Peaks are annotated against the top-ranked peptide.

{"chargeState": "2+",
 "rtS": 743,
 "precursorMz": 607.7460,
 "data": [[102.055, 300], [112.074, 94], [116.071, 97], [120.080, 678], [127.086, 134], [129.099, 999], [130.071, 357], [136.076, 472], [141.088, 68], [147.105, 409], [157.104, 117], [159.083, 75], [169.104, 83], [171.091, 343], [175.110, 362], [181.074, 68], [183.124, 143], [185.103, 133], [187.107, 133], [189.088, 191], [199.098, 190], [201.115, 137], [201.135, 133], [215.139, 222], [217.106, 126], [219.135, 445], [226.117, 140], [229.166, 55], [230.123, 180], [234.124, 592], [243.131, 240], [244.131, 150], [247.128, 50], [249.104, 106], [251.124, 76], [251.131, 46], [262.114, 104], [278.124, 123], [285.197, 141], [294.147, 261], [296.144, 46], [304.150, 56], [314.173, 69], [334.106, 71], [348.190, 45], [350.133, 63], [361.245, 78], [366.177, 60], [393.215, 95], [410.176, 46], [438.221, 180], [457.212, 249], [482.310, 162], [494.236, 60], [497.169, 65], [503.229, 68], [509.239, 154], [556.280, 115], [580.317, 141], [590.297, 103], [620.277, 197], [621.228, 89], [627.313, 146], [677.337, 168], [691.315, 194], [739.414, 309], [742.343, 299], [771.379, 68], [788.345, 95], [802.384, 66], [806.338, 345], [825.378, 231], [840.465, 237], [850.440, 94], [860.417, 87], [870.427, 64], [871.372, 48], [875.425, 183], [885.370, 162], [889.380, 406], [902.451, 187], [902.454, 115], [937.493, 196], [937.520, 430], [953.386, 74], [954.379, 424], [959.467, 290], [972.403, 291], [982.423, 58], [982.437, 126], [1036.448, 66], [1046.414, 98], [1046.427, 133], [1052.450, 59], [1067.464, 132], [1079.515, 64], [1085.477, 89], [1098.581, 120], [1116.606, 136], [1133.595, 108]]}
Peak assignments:
294.147	y2 +M[Oxidation]K
457.212	y3 +Y
620.277	y4 +Y
691.315	y5 +A
806.338	y6 +D
953.386	y7 +M[Oxidation]
262.114	b2 +NF
393.215	y3-CH4SO
556.280	y4-CH4SO
627.313	y5-CH4SO
742.343	y6-CH4SO
889.380	y7-CH4SO
1036.448	y8-CH4SO
234.124	a2
120.080	F immonium
136.076	Y immonium
Rank 1: NFM[Oxidation]DAYYM[Oxidation]K - secure, 99%
Mods: oxidation on M3 and oxidation on M8
Formula: C54H75N11O17S2
Monoisotopic mass: 1213.4784 Da
Precursor mass error: -0.8 ppm
Intensity explained: 25%
Bonds covered: 6 of 8
Neutral mass: 1213.477 Da

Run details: For digestion, trypsin was used.